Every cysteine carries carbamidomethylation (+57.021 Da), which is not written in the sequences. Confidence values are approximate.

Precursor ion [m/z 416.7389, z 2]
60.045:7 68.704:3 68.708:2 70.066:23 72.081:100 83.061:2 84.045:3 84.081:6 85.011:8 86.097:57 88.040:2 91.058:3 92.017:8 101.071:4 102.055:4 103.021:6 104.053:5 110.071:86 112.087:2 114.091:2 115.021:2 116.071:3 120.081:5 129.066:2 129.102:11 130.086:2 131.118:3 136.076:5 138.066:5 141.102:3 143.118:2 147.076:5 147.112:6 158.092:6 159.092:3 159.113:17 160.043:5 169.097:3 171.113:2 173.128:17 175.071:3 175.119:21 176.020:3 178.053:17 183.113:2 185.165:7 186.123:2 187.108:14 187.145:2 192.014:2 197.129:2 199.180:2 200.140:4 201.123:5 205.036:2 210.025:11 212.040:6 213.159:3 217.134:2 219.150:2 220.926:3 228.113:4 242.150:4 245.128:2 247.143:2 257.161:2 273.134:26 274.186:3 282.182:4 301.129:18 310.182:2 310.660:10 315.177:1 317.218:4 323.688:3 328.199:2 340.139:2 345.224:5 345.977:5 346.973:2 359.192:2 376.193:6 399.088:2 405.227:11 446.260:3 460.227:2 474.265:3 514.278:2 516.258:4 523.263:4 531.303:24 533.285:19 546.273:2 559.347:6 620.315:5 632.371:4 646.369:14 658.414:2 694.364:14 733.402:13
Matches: {"VSLQMVR": "99%"}
Modifications: none
Molecular formula: C35H65N11O10S
Theoretical neutral mass: 831.4637 Da
Explained intensity: 39%
Residues the ladder does not order: none
Assignments: 175.119 -> y1, 274.186 -> y2, 405.227 -> y3, 533.285 -> y4, 646.369 -> y5, 323.688 -> y5++, 733.402 -> y6, 187.108 -> b2, 158.092 -> y1-NH3, 257.161 -> y2-NH3, 516.258 -> y4-NH3, 315.177 -> y5-NH3++, 169.097 -> b2-H2O, 282.182 -> b3-H2O, 159.113 -> a2, 60.045 -> imm S, 72.081 -> imm V, 84.045 -> imm Q-NH3, 86.097 -> imm L/I, 101.071 -> imm Q, 104.053 -> imm M, 112.087 -> imm R-NH3

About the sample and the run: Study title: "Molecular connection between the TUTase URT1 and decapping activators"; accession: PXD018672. The material is from Arabidopsis thaliana. Proteins were cut into peptides with trypsin.